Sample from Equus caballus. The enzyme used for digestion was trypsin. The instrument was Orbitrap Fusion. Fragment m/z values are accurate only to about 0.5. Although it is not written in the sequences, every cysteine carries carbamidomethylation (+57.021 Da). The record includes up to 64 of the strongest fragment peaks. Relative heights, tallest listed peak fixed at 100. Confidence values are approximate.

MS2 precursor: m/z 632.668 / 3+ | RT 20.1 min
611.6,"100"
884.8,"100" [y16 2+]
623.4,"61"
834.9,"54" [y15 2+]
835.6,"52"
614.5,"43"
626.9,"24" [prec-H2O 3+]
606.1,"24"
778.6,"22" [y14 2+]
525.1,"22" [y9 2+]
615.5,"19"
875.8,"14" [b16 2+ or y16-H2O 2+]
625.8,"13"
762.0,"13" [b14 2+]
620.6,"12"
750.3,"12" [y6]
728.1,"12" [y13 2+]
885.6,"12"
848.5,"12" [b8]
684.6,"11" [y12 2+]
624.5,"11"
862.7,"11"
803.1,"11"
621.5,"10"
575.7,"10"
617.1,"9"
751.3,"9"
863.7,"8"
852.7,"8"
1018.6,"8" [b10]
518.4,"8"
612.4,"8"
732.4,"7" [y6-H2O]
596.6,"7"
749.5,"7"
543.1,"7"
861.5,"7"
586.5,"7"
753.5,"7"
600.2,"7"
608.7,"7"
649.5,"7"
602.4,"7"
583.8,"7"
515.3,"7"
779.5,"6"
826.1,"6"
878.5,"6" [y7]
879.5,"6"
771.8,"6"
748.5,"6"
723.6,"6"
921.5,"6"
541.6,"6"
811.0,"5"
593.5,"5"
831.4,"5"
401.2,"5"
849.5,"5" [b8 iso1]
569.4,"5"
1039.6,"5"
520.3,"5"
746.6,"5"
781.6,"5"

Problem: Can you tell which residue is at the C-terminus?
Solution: K = lysine.

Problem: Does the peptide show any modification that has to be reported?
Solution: Yes (oxidation on M13).

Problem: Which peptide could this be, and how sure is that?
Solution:
1) KVLTSFGDAVKNM[+15.9949]DNLK, secure

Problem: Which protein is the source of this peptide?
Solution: Globin B1 (LOC100068926, F6RF57), residues 67 to 83 (not unique: other genes encoding it, 5).

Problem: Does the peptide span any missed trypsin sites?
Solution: After K1 and K11; 2 in total.

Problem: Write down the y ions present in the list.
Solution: y6, y7, y9, y12, y13, y14, y15 and y16.

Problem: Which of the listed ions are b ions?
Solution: b8, b10 and b14.